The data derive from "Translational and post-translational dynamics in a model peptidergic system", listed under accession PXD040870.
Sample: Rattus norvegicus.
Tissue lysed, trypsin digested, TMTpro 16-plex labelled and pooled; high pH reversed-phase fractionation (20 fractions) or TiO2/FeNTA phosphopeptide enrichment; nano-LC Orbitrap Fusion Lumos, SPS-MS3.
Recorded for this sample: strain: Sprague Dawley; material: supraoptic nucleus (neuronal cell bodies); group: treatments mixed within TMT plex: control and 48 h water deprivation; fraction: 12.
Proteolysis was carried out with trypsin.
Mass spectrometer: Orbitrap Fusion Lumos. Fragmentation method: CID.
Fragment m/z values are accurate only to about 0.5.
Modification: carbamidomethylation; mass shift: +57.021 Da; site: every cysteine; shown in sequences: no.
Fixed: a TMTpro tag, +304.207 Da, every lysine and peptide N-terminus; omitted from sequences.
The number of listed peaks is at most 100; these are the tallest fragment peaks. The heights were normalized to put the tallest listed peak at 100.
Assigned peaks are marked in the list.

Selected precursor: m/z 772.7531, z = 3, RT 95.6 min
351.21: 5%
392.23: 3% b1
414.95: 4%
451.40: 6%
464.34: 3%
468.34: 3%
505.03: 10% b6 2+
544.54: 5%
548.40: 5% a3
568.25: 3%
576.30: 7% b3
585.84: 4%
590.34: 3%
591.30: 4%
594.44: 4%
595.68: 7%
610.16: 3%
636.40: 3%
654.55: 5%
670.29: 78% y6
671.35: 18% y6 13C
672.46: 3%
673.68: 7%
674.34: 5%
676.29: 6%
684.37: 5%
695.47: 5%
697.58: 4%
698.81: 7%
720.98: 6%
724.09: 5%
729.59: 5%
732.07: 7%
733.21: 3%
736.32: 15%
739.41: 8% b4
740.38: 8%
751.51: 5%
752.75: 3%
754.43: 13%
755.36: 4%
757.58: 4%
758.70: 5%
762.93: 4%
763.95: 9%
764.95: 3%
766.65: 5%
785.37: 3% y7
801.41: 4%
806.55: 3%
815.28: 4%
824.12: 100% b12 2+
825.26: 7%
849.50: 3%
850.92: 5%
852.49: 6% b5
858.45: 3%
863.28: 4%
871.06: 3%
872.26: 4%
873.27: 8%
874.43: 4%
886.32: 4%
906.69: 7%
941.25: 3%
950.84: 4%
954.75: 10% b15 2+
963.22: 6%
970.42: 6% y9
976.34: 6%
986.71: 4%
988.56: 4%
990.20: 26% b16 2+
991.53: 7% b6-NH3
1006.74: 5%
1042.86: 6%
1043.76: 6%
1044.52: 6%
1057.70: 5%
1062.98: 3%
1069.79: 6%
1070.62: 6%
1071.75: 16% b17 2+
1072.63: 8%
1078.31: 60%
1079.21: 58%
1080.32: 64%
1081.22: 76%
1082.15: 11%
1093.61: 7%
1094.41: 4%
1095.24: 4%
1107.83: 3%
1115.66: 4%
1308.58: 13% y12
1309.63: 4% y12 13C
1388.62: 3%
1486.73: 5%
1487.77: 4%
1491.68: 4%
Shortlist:
- SLAYLRPLQGQDFGGAYR | very strong
Modifications: only the fixed ones
Chemical formula: C99[13C]7H163N27[15N]2O29
Calculated monoisotopic mass: 2315.2347 Da
Precursor error: +1.2 ppm
Backbone bonds with an ion: 11 of 17
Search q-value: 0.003
Neutral mass: 2315.237 Da
Stretches of unproven order: L2-A3, P7-Q9, G10-Q11, F13-G15